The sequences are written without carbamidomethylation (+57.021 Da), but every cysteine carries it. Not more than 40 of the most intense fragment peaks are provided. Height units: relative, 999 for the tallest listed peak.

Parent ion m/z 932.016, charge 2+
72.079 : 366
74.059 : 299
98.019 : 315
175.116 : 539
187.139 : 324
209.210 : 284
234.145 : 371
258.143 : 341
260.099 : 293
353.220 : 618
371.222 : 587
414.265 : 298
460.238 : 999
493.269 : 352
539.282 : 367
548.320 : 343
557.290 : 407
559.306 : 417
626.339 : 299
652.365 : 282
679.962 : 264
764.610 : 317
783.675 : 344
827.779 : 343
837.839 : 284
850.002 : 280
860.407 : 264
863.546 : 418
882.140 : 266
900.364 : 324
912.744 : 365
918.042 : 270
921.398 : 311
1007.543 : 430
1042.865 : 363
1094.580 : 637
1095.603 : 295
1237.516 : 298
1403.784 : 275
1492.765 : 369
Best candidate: GVTIADIVSPTLHVPESK (90%)
Share of listed intensity explained: 42%
Bonds covered: 7 of 17
Measured neutral mass: 1862.017 Da
Residues the ladder does not order: G1-T3, I4-D6, I7-V8, P10-H13, P15-E16, S17-K18
Ions assigned:
immonium V	72.079
immonium T	74.059
y2	234.145
b3	258.143
b4-18	353.220
y4	460.238
b6-18	539.282
internal PTLHV	548.320
b6	557.290
y5	559.306
b7-18	652.365
y9	1007.543
y10	1094.580
b14	1403.784

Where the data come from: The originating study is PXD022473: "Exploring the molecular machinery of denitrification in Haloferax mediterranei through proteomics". Species sampled: Haloferax mediterranei ATCC 33500. The sample: strain: R-4 (ATCC 33500); material: membrane fraction (detergent micelles); genotype: wild type; treatment: anaerobic with 50 mM nitrate (denitrifying); time: 6 days anaerobic incubation; medium: 20% salt water with 0.5% yeast extract; extract: Triton X-100 solubilised membrane proteins; method: reversed-phase peptide LC, positive ESI QTOF, Auto MS/MS. The digestion used trypsin. Note that fragmentation was by CID.